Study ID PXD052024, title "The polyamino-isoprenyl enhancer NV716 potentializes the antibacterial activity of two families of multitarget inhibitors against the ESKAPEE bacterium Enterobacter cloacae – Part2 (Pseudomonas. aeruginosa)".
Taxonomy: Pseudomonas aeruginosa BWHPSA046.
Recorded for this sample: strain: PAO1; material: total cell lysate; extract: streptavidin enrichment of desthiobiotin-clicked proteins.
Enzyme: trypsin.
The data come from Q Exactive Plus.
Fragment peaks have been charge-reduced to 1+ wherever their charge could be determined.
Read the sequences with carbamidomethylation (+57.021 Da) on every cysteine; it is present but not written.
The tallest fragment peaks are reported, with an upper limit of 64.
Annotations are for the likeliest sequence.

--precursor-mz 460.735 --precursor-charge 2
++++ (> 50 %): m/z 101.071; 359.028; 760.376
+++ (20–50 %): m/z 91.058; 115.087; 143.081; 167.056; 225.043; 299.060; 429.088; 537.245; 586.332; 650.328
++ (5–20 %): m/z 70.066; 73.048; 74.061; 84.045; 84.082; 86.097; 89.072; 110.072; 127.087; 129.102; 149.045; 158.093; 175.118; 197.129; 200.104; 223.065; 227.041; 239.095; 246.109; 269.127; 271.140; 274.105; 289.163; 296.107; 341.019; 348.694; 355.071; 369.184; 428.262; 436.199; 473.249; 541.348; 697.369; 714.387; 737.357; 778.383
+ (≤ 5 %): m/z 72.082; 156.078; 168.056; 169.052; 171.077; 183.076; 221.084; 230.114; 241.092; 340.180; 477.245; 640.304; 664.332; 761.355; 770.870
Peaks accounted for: 175.12 is y1 +R | 289.16 is y2 +N | 436.20 is y3 +M(+15.99) | 537.25 is y4 +T | 269.13 is y4++ | 650.33 is y5 +L | 778.38 is y6 +Q | 143.08 is b2 +AA | 271.14 is b3 +Q | 158.09 is y1-NH3 | 473.25 is y4-CH4SO | 586.33 is y5-CH4SO | 714.39 is y6-CH4SO | 760.38 is y6-H2O | 761.36 is y6-NH3 | 115.09 is a2 | 74.06 is T immonium | 84.05 is Q-NH3 immonium | 86.10 is L/I immonium | 101.07 is Q immonium
Top candidate: AAQLTM(+15.99)NR - secure, 99%
PTMs: oxidation on M6 | Intensity explained: 47% | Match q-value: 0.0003 | Protein: Formate-dependent phosphoribosylglycinamide formyltransferase (purT, Q9HXP3) | Species: Pseudomonas aeruginosa | Observed mass: 919.455 Da | Order taken from the database: none